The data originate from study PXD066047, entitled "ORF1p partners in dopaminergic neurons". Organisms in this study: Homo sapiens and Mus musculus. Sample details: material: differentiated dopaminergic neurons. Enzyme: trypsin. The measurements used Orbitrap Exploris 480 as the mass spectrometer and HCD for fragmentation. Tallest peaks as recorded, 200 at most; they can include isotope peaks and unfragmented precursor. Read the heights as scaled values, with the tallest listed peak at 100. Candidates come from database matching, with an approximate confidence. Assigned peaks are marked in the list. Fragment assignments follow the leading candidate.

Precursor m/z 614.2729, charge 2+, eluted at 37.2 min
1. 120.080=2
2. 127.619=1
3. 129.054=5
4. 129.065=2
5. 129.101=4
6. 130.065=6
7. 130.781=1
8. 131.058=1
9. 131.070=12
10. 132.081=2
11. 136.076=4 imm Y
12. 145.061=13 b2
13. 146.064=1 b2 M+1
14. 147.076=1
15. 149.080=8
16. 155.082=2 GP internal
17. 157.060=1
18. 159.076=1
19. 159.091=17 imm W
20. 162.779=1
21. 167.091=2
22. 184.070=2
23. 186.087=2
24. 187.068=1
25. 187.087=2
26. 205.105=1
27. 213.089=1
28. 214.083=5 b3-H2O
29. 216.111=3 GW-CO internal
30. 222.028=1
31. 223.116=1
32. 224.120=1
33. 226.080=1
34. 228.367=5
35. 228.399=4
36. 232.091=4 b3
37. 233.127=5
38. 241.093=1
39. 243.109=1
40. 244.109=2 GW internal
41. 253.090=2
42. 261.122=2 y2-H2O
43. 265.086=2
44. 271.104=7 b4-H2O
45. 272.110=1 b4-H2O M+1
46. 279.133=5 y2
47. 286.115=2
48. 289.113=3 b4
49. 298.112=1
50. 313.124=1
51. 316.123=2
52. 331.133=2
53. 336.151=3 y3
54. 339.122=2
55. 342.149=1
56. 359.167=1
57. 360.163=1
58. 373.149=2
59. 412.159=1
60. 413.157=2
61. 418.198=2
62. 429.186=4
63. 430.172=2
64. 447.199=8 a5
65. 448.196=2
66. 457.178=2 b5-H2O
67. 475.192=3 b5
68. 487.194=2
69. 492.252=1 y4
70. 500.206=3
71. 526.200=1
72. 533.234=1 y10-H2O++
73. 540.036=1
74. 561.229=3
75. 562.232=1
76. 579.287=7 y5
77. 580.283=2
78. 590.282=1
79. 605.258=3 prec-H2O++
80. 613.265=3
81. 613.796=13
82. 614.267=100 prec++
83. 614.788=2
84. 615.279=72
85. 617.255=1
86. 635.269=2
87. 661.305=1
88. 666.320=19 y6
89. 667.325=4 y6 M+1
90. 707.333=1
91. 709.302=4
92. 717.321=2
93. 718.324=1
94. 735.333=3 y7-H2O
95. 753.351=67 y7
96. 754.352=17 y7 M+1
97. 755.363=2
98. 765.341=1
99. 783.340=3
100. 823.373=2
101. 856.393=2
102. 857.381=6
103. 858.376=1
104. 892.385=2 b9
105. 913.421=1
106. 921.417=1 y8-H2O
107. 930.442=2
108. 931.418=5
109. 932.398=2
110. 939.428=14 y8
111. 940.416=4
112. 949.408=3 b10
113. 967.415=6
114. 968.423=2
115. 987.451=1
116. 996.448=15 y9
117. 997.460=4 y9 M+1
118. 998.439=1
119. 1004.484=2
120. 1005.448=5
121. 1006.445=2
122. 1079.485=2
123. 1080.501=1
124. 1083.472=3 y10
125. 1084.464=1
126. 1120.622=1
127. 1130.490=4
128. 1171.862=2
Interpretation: SGSGWSSSRGPY
Confidence in the match: 0.99
PTMs: none | Molecular formula: C52H74N16O19 | Matched intensity: 55% | Bonds covered: 9 of 11 | Taxon: Homo sapiens | Measured neutral mass: 1226.531 Da | Cleavage: one end was not made by the enzyme | Order not shown by the fragments: S1-G2, P11-Y12